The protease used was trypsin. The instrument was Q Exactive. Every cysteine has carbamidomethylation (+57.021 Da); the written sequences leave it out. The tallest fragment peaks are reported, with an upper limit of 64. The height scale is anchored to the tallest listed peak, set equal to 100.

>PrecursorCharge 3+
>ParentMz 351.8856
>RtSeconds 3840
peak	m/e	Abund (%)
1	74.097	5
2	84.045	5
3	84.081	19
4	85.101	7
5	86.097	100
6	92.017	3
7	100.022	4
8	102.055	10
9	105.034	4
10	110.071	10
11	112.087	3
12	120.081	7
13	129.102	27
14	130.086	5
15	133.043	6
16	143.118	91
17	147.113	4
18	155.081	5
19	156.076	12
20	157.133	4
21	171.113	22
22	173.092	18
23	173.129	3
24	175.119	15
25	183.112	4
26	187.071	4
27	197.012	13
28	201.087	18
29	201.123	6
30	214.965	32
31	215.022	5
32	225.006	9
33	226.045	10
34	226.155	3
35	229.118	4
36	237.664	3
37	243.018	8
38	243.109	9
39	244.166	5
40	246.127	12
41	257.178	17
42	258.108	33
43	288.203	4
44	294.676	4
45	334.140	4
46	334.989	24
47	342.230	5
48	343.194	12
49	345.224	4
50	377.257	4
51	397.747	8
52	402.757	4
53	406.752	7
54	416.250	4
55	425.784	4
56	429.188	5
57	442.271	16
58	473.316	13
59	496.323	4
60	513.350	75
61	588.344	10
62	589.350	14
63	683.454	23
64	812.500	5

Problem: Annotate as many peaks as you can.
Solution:
m/z 175.119: y1 +R
m/z 288.203: y2 +L
m/z 513.350: y4 +PK
m/z 257.178: y4++
m/z 683.454: y6 +GI
m/z 342.230: y6++
m/z 812.500: y7 +E
m/z 406.752: y7++
m/z 442.271: y8++ +A
m/z 171.113: b2 +AV
m/z 496.323: y4-NH3
m/z 397.747: y7-H2O++
m/z 143.118: a2
m/z 173.092: internal AE-CO
m/z 187.071: internal EG
m/z 201.087: internal AE
m/z 226.155: internal PK
m/z 258.108: internal AEG
m/z 84.045: imm(E-H2O)
m/z 84.081: imm(K-NH3)
m/z 86.097: imm(L/I)
m/z 102.055: imm(E)
m/z 112.087: imm(R-NH3)

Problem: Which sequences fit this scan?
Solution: AVAEGIPKLR
Confidence: 99%

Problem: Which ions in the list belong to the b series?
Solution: b2.

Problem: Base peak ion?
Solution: m/z 86.097: imm(L/I), the immonium ion of leucine or isoleucine.

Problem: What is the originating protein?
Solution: Methylmalonyl-CoA mutase, mitochondrial (MMUT, P22033, Homo sapiens), residues 458 to 467; the same sequence is also encoded elsewhere (other genes: 1).